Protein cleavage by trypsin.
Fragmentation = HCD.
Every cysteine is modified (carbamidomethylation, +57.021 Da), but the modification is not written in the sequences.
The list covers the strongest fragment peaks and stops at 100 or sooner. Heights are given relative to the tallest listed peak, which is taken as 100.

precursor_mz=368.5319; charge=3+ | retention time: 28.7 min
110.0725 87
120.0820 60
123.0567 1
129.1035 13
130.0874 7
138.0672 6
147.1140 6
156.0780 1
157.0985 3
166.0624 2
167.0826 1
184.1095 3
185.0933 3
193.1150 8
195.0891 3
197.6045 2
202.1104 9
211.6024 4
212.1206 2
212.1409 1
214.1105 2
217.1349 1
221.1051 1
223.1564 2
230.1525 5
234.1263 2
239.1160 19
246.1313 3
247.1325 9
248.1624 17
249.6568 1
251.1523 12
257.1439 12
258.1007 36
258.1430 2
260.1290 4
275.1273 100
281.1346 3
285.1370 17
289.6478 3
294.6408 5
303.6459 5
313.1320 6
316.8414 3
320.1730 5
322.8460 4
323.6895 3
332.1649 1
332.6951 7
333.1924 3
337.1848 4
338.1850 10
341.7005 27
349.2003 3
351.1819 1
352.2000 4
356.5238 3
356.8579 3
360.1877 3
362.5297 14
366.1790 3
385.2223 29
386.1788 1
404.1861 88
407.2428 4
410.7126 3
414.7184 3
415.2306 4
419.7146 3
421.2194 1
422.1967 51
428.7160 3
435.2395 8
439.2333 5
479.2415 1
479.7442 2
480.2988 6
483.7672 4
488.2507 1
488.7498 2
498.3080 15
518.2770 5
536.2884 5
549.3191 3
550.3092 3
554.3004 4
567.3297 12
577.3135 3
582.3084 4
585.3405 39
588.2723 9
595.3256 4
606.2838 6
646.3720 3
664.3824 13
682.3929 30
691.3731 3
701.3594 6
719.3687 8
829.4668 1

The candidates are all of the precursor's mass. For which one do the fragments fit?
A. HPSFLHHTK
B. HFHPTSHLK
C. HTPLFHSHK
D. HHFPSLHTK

Choice D (HHFPSLHTK).

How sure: secure, 99%
Fragment assignments: 110.07 -> imm H, 120.08 -> imm F, 129.10 -> y1-H2O, 130.09 -> y1-NH3, 138.07 -> b2²⁺, 147.11 -> y1, 157.10 -> int(PS-CO), 167.08 -> int(PS-H2O), 184.11 -> y3-H2O²⁺, 185.09 -> int(PS), 193.12 -> y3²⁺, 211.60 -> b3²⁺, 221.11 -> int(HT-H2O), 223.16 -> int(LH-CO), 230.15 -> y2-H2O, 239.12 -> int(HT), 247.13 -> a2, 248.16 -> y2, 249.66 -> y4²⁺, 251.15 -> int(LH), 257.14 -> int(HF-CO), 260.13 -> b4²⁺, 275.13 -> b2, 285.14 -> int(HF), 294.64 -> b5-H2O²⁺, 303.65 -> b5²⁺, 320.17 -> int(SLH-H2O), 322.85 -> y8³⁺, 332.16 -> int(FPS), 332.70 -> y6-H2O²⁺, 338.19 -> int(SLH), 341.70 -> y6²⁺, 351.18 -> b6-H2O²⁺, 352.20 -> int(LHT), 360.19 -> b6²⁺, 362.53 -> p-H2O³⁺, 385.22 -> y3, 404.19 -> b3-H2O, 415.23 -> y7²⁺, 419.71 -> b7-H2O²⁺, 422.20 -> b3, 428.72 -> b7²⁺, 435.24 -> int(PSLH), 439.23 -> int(SLHT), 479.24 -> b8²⁺, 480.30 -> y4-H2O, 483.77 -> y8²⁺, 498.31 -> y4, 536.29 -> int(PSLHT), 567.33 -> y5-H2O, 585.34 -> y5, 588.27 -> b5-H2O, 606.28 -> b5, 664.38 -> y6-H2O, 682.39 -> y6, 691.37 -> a6, 701.36 -> b6-H2O, 719.37 -> b6, 829.47 -> y7